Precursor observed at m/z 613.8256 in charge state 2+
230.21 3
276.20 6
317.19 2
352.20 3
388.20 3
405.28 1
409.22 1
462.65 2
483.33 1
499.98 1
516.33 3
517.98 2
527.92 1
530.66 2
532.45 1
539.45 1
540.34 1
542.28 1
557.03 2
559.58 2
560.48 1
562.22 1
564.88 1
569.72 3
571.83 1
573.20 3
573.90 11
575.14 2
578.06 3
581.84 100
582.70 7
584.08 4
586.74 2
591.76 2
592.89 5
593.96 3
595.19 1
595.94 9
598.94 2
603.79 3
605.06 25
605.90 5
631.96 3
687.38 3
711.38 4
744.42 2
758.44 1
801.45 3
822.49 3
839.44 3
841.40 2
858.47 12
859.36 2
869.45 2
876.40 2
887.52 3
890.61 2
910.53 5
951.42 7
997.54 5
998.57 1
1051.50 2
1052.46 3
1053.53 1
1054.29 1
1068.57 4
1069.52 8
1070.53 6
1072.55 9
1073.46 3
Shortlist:
1. [+229.1629]-SAQGNGGGPPR | confident, 99%
Modified residues: a TMT 6/10/11-plex tag on the N-terminus
Theoretical neutral mass: 1225.6366 Da
Mass error: +0.0 ppm
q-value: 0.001
Source protein: N-terminal kinase-like protein (SCYL1, Q96KG9)
Residues: 165-175
Measured neutral mass: 1225.637 Da
Peak identities: b1 (317.19), y3-NH3 (352.20), b2 (388.20), b3 (516.33), b4 (573.20), precursor-H2O++ (605.06), b5 (687.38), y8 (711.38), b7 (801.45), y9-NH3 (822.49), y9 (839.44), b8 (858.47), b8 isotope (859.36), y10 (910.53), b10 (1052.46), b10 isotope (1053.53)

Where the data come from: The sample under study is from Homo sapiens. Recorded for this sample: fraction: 5. Proteolysis was carried out with trypsin. How were the spectra acquired? On Orbitrap Fusion Lumos, using CID. MS2 resolution: low (0.5 m/z tolerance).